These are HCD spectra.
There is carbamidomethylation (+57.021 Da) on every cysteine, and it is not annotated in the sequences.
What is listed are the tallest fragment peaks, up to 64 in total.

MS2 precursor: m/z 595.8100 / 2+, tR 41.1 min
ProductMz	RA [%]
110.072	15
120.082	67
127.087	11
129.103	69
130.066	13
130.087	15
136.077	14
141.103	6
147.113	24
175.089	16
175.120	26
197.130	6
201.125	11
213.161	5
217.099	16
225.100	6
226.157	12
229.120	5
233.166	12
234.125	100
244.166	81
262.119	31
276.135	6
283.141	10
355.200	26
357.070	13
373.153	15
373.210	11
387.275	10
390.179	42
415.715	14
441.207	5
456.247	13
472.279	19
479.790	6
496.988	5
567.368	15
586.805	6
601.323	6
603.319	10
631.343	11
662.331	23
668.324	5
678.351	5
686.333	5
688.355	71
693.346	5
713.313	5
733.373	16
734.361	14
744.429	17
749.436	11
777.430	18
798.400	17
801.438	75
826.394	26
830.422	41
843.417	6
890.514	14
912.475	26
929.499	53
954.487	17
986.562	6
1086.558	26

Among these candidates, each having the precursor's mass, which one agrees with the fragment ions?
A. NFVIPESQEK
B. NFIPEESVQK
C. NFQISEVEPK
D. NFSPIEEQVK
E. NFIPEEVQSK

The peptide is NFQISEVEPK (C). Matched ions (b and y): 5 for A, 3 for B, 10 for C, 4 for D and 3 for E.

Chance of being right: 0.99
Fragment ions:
234.125  a2
244.166  y2
801.438  y7
688.355  y6
129.103  y1-H2O
120.082  imm(F)
929.499  y8
390.179  b3
262.119  b2
355.200  y3-H2O
912.475  y8-NH3
147.113  y1
472.279  y4
130.087  y1-NH3
373.153  b3-NH3
456.247  y8-H2O++
226.157  y2-H2O
201.125  IS internal
373.210  y3
276.135  FQ internal
586.805  parent-H2O++
601.323  y5
229.120  EV internal